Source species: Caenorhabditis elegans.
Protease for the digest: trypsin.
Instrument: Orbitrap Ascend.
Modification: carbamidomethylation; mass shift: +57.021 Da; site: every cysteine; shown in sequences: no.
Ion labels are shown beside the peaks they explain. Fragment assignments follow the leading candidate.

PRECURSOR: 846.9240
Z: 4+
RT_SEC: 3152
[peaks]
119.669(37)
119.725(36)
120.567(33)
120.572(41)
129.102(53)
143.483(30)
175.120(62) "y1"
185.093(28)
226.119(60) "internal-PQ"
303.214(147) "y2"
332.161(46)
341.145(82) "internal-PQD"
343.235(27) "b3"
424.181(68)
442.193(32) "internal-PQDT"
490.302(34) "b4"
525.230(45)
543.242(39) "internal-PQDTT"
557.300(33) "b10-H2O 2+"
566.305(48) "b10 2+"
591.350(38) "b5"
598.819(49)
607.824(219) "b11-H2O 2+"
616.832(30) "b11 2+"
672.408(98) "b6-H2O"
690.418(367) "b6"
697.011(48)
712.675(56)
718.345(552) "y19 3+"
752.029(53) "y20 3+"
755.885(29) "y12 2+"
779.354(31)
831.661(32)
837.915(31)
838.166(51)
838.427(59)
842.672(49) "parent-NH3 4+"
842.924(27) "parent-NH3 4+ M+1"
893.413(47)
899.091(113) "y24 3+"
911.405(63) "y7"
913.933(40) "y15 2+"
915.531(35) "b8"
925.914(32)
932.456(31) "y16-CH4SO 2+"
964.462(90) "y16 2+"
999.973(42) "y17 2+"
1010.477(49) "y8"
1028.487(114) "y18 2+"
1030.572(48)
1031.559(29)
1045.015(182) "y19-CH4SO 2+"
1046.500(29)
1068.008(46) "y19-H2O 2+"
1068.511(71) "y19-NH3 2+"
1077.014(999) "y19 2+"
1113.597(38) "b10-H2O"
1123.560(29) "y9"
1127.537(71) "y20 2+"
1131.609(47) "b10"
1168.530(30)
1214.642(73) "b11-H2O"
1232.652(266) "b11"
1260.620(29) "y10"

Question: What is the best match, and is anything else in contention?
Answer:
1. KTIFTVPQDTTPGATSNDLHHLVSVM[Oxidation]CDKR 0.99

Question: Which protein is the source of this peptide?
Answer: Condensin complex subunit 1 (dpy-28, Q9U2M1), residues 1084 to 1113.

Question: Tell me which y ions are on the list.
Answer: y1, y2, y7, y8, y9, y10, y12, y15, y16, y17, y18, y19, y20 and y24.

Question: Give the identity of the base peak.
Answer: m/z: 1077.014 | Ion: y19 2+ | Description: the last 19 residues (PGATSNDLHHLVSVMCDKR), charge 2+